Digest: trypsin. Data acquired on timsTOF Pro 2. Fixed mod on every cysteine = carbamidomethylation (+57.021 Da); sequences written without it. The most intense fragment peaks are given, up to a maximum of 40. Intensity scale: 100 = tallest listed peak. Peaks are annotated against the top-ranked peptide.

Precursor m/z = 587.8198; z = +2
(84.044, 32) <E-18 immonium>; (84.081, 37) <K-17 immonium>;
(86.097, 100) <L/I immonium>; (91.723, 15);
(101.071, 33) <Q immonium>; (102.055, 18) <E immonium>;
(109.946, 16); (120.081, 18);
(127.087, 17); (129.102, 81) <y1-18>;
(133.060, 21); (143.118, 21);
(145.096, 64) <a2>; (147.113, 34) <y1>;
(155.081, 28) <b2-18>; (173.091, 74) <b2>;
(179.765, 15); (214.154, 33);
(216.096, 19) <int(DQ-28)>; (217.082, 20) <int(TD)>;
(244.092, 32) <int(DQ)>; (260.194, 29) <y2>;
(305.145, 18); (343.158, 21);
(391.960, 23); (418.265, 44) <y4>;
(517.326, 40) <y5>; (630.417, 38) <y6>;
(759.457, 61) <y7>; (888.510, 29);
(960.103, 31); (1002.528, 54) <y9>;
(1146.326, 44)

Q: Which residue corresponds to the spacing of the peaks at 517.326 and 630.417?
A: Difference 113.091, in line with leucine or isoleucine (L/I) (residue mass 113.084).

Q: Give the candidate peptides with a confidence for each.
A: ATDQEIVSALK
Posterior probability: 99%

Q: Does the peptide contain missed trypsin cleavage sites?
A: Missed cleavages: none.

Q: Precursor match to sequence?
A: Since the calculated m/z is 587.8193, the error works out to +0.8 ppm.